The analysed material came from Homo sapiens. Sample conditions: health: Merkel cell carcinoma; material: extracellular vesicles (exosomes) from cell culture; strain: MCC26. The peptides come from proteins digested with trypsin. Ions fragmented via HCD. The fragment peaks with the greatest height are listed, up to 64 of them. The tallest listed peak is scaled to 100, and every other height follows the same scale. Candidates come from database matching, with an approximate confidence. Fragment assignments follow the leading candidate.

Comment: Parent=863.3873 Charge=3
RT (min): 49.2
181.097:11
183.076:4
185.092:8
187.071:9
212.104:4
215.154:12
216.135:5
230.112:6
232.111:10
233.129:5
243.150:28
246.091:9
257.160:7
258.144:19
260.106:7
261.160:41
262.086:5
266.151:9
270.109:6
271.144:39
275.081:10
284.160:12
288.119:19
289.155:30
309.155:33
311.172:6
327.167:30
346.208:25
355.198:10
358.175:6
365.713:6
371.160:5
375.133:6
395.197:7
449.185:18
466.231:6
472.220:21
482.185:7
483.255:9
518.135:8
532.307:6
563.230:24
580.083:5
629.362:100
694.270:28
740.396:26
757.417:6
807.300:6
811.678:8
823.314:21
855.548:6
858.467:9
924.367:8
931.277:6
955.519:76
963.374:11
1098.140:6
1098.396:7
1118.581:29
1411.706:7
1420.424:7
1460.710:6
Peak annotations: y6+ = 629.36, y9+ = 955.52, a2+ = 261.16, b2-H2O+ = 271.14, internal PTQ-H2O = 309.16, internal PTQ = 327.17, b2+ = 289.16, y10+ = 1118.58, b5+ = 694.27, y7-NH3+ = 740.40, y3+ = 346.21, b4+ = 563.23, b6+ = 823.31, internal ETG = 288.12, y2-NH3+ = 258.14, b3+ = 449.19, internal PSV = 284.16, b8-H2O+ = 963.37, internal C(cam)N = 275.08, internal C(cam)V-CO = 232.11, internal PSVA = 355.20, internal GE = 187.07, internal NM = 246.09, internal PSV-H2O = 266.15, y8+ = 858.47, internal PSVAQ = 483.26, b7+ = 924.37, internal PS = 185.09, y2-H2O+ = 257.16, internal C(cam)V = 260.11, internal NME = 375.13, y5+ = 532.31, internal TQ = 230.11, y13-H2O+ = 1460.71, y7+ = 757.42, internal ETG-H2O = 270.11, internal TC(cam) = 262.09, internal TQ-H2O = 212.10
Candidate sequences:
#1 (ac)-VFC(cam)NMETGETC(cam)VYPTQPSVAQK (99%)
Modified residues: acetylation on the N-terminus, carbamidomethylation on C3 and carbamidomethylation on C11; Elemental formula: C110H170N28O38S3; Calculated mass: 2587.1393 Da; Precursor mass error: +0.3 ppm; Explained intensity: 79%; Bond coverage: 13 of 21; Order not shown by the fragments: V1-F2, G8-V12, S18-V19, A20-K22